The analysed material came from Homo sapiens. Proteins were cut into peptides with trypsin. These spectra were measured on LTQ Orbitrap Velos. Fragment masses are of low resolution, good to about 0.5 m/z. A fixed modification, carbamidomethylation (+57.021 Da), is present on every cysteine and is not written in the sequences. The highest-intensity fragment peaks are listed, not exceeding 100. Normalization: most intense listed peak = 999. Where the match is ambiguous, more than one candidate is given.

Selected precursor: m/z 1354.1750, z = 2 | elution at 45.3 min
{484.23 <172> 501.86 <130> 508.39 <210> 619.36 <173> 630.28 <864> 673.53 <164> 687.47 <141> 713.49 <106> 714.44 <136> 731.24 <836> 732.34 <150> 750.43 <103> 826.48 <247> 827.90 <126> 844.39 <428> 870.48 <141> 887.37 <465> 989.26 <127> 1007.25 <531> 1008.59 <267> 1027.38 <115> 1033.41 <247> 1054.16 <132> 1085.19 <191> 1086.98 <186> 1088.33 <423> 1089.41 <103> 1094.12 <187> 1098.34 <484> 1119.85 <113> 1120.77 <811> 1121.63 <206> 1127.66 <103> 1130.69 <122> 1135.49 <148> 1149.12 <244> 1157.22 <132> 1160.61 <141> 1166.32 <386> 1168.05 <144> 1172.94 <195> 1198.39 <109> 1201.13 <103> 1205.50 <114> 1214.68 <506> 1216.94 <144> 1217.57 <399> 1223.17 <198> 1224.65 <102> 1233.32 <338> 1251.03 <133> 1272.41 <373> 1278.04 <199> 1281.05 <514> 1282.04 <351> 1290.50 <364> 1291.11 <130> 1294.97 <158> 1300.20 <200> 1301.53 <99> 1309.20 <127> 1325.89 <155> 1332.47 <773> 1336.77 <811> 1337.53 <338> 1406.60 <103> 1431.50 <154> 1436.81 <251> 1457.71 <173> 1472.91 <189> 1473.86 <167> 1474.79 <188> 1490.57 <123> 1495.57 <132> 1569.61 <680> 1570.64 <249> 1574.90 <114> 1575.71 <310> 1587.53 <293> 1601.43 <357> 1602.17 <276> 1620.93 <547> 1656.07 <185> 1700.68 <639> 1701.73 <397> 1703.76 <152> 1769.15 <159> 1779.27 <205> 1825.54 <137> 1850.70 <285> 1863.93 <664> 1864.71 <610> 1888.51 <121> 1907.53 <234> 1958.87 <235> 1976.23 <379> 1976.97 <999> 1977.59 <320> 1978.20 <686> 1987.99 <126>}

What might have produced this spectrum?
1. YVLHCQGTEEEKILYLTPEQEK (prob. 99%)

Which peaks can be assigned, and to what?
1976.97 is b16; 630.28 is y5; 731.24 is y6; 1120.77 is y9; 1569.61 is b13-H2O; 1863.93 is b15; 1700.68 is b14; 1007.25 is y8; 1281.05 is b21²⁺; 1098.34 is y18²⁺; 844.39 is y7; 1088.33 is b9; 1217.57 is b10; 1701.73 is b14 iso1; 1587.53 is b13; 826.48 is y7-H2O; 1958.87 is b16-H2O; 1121.63 is y9 iso1; 1223.17 is y20²⁺; 1474.79 is b12; 732.34 is y6 iso1; 1490.57 is y12; 1089.41 is b9 iso1

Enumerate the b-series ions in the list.
b9, b10, b12, b13, b14, b15, b16 and b21.

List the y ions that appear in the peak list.
y5, y6, y7, y8, y9, y12, y18 and y20.

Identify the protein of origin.
Eukaryotic peptide chain release factor subunit 1 (ETF1, P62495), residues 331 to 352.

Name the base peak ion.
The identity of the m/z 1976.97 peak is b16: the first 16 residues (YVLHCQGTEEEKILYL), charge 1+.